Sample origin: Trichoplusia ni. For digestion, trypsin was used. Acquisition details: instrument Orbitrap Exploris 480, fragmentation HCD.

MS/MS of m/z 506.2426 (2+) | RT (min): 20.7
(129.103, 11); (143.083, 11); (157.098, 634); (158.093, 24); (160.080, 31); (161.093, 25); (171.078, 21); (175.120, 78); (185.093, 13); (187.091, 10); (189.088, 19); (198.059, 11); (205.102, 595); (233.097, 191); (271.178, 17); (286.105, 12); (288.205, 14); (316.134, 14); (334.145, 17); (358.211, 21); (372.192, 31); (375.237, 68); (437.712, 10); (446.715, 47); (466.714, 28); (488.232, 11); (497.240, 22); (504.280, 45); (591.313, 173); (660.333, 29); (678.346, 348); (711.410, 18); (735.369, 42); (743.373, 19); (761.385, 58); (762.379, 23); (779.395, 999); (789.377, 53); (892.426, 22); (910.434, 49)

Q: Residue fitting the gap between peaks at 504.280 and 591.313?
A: Gap: 87.033 | Match: serine (S) | Residue mass: 87.032

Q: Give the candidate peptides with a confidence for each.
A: TMTSSESLR
Confidence: 0.99

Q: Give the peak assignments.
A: 175.120: y1+, 288.205: y2+, 375.237: y3+, 504.280: y4+, 591.313: y5+, 678.346: y6+, 779.395: y7+, 910.434: y8+, 233.097: b2+, 334.145: b3+, 158.093: y1-NH3+, 271.178: y2-NH3+, 358.211: y3-NH3+, 660.333: y6-H2O+, 761.385: y7-H2O+, 892.426: y8-H2O+, 446.715: y8-H2O++, 316.134: b3-H2O+, 205.102: a2+, 497.240: precursor-H2O++, 161.093: internal-TS-CO, 171.078: internal-TS-H2O, 189.088: internal-TS

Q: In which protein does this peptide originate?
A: Transcriptional repressor p66-alpha-like (LOC113506359, A0A7E5WXV9), residues 524 to 532 (not unique: other genes encoding it, 1).